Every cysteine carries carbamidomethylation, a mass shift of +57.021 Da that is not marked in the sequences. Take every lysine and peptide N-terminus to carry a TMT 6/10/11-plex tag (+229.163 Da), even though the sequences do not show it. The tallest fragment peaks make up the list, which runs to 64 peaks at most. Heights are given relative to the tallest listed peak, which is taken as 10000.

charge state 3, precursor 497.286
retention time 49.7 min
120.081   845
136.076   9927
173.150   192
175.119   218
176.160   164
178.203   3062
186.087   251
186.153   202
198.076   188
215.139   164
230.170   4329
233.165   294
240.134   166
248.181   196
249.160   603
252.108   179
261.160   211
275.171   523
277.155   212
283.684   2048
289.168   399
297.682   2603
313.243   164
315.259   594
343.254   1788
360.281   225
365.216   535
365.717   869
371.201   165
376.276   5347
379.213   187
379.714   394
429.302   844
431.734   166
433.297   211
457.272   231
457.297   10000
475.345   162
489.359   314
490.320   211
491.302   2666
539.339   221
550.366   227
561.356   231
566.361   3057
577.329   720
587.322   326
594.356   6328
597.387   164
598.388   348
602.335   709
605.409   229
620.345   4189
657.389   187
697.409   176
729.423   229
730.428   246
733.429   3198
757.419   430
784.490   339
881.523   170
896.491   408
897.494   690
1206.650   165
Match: LNHYLEDK
Match confidence: firm
Other contenders: none
Modified residues: only the fixed ones
Calculated monoisotopic mass: 1488.8342 Da
Explained intensity: 79%
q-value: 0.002
Species: Mus musculus
Observed mass: 1488.836 Da
Residues whose order the peaks leave open: none
Annotated peaks:
imm. Y	136.076
tag ion	230.170
int. YL-CO	249.160
int. NH	252.108
int. YL	277.155
b3-NH3^2+	289.168
b3^2+	297.682
a1	315.259
b1	343.254
y1	376.276
b4^2+	379.213
a2	429.302
b2	457.297
y2	491.302
a3	566.361
b3-NH3	577.329
b3	594.356
y3-H2O	602.335
y3	620.345
a4	729.423
y4	733.429
b4	757.419
y5	896.491

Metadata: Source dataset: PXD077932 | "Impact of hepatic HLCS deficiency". Organism: Mus musculus. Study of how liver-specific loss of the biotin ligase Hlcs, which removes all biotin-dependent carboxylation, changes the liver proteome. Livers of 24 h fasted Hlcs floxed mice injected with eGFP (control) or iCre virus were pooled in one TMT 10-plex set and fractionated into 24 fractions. Liver lysed in 8 M urea/TEAB, digested with LysC and trypsin, TMT 10-plex labelled, basic pH reverse-phase fractionation into 24 fractions, each run 2 h on Easy nLC 1200 with Orbitrap Fusion Lumos, HCD MS2. Recorded for this sample: run type: fraction series; material: liver; genotype: Hlcs floxed; time: 24 h fasted; tmt mix: eGFP-injected control and iCre-injected Hlcs liver knockout; fraction: 5. Digestion was done with trypsin. Which instrument and fragmentation? Orbitrap Fusion Lumos and HCD.